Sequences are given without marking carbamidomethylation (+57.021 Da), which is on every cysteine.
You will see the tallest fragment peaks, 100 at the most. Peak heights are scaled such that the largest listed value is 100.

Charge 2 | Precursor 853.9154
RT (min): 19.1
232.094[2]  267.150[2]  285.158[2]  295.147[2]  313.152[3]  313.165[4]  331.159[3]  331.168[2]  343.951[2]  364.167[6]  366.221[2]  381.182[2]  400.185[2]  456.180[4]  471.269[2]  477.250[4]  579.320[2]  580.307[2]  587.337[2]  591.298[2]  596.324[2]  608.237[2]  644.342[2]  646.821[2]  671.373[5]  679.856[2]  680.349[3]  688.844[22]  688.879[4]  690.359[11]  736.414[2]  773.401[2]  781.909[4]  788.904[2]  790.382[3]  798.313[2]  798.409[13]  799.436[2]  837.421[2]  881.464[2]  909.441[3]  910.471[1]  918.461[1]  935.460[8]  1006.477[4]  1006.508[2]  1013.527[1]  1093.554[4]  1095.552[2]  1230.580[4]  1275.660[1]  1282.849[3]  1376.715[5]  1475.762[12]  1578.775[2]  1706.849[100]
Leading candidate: GSSVPSVSAHPSHIGCK
Conf.: firm, 99%
Mods: only the fixed ones
Calculated monoisotopic mass: 1705.8206 Da
Precursor mass error: -2.6 ppm
Intensity explained: 25%
Bonds covered: 8 of 16
Protein: Endoglucanase 8 (CEL1, Q9CAC1)
Location: 412-428
Protein's organism: Arabidopsis thaliana
Neutral mass: 1705.816 Da
Order not shown by the fragments: G1-S3, P5-S8, S12-H13, G15-K17
Fragment ions:
y3 364.167
y4 477.250
y8 935.460
y9 1006.477
y13^2 688.844
y14 1475.762
b3 232.094
b4 331.159
b10 909.441
b11 1006.508
b13 1230.580
b4-H2O 313.152

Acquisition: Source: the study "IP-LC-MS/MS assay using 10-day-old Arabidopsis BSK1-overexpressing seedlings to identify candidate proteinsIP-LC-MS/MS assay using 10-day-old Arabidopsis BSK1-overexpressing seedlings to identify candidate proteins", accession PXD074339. Sample organism: Arabidopsis thaliana. For digestion, trypsin was used. The peptide ions were fragmented by CID; the mass spectrometer was timsTOF Pro.